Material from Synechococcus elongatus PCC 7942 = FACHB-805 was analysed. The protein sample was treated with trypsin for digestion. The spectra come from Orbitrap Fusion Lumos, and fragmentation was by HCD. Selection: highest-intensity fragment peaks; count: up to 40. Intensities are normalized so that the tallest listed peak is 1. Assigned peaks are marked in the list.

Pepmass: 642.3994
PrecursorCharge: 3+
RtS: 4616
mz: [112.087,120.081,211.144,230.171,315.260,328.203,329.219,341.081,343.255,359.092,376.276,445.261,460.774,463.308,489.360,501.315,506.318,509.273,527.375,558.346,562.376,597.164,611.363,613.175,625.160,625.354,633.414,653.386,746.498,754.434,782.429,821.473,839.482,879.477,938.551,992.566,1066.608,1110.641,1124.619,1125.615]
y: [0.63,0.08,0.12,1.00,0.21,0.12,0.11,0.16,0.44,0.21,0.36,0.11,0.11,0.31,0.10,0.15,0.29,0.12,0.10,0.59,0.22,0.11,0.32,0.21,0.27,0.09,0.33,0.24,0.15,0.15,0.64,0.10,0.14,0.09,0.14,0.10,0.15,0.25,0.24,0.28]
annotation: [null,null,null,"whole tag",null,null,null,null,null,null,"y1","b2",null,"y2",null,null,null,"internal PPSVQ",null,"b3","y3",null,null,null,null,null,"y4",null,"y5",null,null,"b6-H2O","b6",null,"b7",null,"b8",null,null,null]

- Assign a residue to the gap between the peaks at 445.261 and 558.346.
  The gap equals 113.085 and corresponds to leucine or isoleucine (L/I), which has a residue mass of 113.084.

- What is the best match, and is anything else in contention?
  (tmt)-SQLPPSVQLIAVSK(tmt) (very high)

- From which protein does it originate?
  Pyridoxal phosphate homeostasis protein (Synpcc7942_2060, Q31LH9), residues 13 to 26.

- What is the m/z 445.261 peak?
  The peak at m/z 445.261 comes from b2, that is, the first 2 residues (SQ), charge 1+.

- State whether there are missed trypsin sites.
  No missed cleavages.

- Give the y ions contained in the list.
  y1, y2, y3, y4 and y5.